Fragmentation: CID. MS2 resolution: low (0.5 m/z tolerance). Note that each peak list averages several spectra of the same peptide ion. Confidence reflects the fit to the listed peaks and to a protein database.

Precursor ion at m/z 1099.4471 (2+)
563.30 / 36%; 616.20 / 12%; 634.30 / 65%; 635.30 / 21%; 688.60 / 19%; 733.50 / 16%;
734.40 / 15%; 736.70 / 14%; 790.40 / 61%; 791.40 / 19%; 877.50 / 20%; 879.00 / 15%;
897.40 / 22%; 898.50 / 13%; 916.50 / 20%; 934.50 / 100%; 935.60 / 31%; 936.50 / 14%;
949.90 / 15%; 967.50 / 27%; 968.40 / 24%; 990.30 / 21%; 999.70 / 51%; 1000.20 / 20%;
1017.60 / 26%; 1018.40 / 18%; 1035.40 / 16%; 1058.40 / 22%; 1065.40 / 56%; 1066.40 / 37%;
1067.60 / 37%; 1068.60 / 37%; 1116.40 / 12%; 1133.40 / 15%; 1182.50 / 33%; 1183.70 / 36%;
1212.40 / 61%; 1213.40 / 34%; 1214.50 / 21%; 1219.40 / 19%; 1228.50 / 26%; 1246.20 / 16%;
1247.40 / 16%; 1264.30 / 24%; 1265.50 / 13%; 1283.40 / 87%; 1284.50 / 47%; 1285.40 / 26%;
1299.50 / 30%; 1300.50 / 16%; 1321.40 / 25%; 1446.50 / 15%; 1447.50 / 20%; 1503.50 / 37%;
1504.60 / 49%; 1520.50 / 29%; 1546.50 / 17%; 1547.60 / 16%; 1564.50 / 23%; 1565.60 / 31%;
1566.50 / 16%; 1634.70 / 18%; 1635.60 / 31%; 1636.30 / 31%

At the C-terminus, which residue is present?
Arginine [R].

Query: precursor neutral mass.
Neutral mass = 2 × (m/z − 1.00728) = 2196.880 Da.

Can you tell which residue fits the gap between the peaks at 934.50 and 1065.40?
Observed 130.90, residue mass 131.04, matched to methionine (M).

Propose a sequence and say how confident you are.
  TVM(+15.99)SEMGYAM(+15.99)MGSGVASGEDR (fairly confident)
  TVMSEM(+15.99)GYAM(+15.99)MGSGVASGEDR (doubtful)

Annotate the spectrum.
563.30: y5 | 616.20: y6-H2O | 634.30: y6 | 635.30: y6 13C | 733.50: y7 | 790.40: y8 | 791.40: y8 13C | 877.50: y9 | 897.40: b8-H2O | 898.50: b8-H2O 13C | 934.50: y10 | 935.60: y10 13C | 999.70: y19 2+ | 1065.40: y11 | 1066.40: y11 13C | 1133.40: b10 | 1212.40: y12 | 1213.40: y12 13C | 1264.30: b11 | 1265.50: b11 13C | 1283.40: y13 | 1284.50: y13 13C | 1321.40: b12 | 1446.50: y14 | 1447.50: b14-H2O | 1503.50: y15 | 1546.50: b15-H2O | 1547.60: b15-H2O 13C | 1564.50: b15 | 1634.70: y16 | 1635.60: b16

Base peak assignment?
m/z 934.50, ion y10, the last 10 residues (GSGVASGEDR), charge 1+.

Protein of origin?
Cell division protein FtsZ (ftsZ, P0A9A6), residues 215 to 235.

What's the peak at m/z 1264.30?
The signal at m/z 1264.30 corresponds to b11, namely the first 11 residues (TVMSEMGYAMM), charge 1+.

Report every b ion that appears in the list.
b10, b11, b12, b15 and b16.